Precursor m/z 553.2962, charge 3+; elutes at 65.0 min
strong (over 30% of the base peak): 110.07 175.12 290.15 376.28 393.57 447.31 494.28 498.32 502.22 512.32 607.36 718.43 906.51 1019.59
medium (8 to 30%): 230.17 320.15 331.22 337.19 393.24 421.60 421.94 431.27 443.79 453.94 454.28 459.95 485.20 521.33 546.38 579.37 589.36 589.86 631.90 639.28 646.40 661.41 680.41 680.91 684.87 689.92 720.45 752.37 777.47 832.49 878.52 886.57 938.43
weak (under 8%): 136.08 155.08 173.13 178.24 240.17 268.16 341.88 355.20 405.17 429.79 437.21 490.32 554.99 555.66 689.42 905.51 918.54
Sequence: (tmt)-TYIIGELHPDDR
Probability: 0.99
Mods: a TMT 6/10/11-plex tag on the N-terminus
Elemental formula: C71[13C]4H117N18[15N]O23
Calculated monoisotopic mass: 1656.8674 Da
Precursor mass error: -0.4 ppm
Cleavages seen: 11 of 11
Taxon: Felis catus
Measured neutral mass: 1656.867 Da
Residues the ladder does not order: none
Ion assignments:
immonium H: 110.07
immonium Y: 136.08
y1: 175.12
cleaved tag: 230.17
y2: 290.15
y5^2+: 320.15
b1: 331.22
y3: 405.17
internal GELH: 437.21
y4-NH3: 485.20
b2: 494.28
y4: 502.22
a3: 579.37
b3-H2O: 589.36
b3: 607.36
y5: 639.28
b10^2+: 684.87
b4: 720.45
y6: 752.37
b5: 777.47
a6: 878.52
b6: 906.51
y8: 938.43
b7: 1019.59

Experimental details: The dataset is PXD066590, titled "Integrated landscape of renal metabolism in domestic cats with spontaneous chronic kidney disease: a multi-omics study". Biological source: Felis catus. Experimental condition: material: kidney medulla. The sample was digested using trypsin. Instrument = Orbitrap Fusion Lumos.